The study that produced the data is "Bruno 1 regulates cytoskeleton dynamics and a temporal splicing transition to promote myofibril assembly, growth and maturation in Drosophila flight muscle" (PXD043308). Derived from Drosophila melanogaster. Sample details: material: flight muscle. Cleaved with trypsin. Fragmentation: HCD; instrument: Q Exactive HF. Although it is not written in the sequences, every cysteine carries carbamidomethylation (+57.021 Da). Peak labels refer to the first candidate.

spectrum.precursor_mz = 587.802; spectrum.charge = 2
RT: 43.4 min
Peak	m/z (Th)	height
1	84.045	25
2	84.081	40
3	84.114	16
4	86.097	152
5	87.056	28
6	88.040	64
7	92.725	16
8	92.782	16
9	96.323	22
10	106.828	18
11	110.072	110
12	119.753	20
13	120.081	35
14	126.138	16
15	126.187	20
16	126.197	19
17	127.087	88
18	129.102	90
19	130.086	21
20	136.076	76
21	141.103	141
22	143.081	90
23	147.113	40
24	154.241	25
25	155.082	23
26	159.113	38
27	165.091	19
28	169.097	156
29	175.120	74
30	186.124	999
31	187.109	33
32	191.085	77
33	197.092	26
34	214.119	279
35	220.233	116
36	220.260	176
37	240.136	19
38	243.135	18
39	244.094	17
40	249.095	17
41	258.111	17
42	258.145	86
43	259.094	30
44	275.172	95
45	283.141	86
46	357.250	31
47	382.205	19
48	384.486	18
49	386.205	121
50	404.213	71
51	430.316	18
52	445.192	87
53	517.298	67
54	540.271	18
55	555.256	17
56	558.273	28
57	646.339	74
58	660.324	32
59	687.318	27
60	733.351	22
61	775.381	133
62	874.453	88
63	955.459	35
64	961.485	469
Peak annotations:
147.11,y1 +K
275.17,y2 +Q
404.21,y3 +E
517.30,y4 +I
646.34,y5 +E
775.38,y6 +E
874.45,y7 +V
961.49,y8 +S
214.12,b2 +NV
129.10,y1-H2O
130.09,y1-NH3
258.15,y2-NH3
386.21,y3-H2O
197.09,b2-NH3
283.14,b3-H2O
382.21,b4-H2O
87.06,a1
186.12,a2
159.11,internal VS-CO
169.10,internal VS-H2O
187.11,internal VS
243.14,internal EI
258.11,internal EQ
259.09,internal EE
445.19,internal SVEE
84.05,immonium E-H2O
84.08,immonium K-NH3
86.10,immonium L/I
Peptide call: NVSVEEIEQK (prob. 0.99)
Formula: C49H83N13O20; Intensity explained: 68%; Cleavages seen: 8 of 9; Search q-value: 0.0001; Precursor neutral mass: 1173.589 Da